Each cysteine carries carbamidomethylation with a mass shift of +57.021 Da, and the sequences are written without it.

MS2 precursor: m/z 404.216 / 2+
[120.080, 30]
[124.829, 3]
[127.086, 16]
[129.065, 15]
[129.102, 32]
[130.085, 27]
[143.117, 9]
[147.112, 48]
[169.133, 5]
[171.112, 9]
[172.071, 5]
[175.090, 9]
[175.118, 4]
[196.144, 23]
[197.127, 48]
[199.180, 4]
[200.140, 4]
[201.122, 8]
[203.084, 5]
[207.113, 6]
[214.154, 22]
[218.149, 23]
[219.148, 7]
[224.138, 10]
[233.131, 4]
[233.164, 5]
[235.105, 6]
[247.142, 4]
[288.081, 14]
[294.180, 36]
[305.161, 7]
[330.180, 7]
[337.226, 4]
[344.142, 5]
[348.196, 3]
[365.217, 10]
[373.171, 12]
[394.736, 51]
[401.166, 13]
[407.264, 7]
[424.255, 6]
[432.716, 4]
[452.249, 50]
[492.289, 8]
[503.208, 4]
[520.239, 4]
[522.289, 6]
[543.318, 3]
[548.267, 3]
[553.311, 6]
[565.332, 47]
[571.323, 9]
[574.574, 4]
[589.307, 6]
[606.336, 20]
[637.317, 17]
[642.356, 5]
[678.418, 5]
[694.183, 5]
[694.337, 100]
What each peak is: 120.080 (imm F) | 129.102 (y1-H2O+) | 130.085 (y1-NH3+) | 143.117 (a2+) | 147.112 (y1+) | 171.112 (b2+) | 288.081 (internal GDD) | 294.180 (y2+) | 344.142 (internal DDI) | 373.171 (a4+) | 401.166 (b4+) | 407.264 (y3+) | 522.289 (y4+) | 637.317 (y5+) | 694.337 (y6+)
Proposed sequence: LGDDIFK, 99%
Modified residues: none | Elemental formula: C37H58N8O12 | Theoretical neutral mass: 806.4174 Da | Bond coverage: 6 of 6 | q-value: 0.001 | Protein: Intracellular phospholipase A2 (ipla-2, Q20500) | Position in protein: 771-777 | Organism: Caenorhabditis elegans | Neutral mass: 806.417 Da | Order not fixed by the main ion series: none

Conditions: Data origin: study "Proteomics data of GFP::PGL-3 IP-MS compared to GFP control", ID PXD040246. Source species: Caenorhabditis elegans. Sample details: material: embryos; treatment: heat stress (26 °C); extract: GFP-Trap immunoprecipitation. Proteolytic enzyme: trypsin. Precursors were fragmented using HCD; instrument: Orbitrap Exploris 480.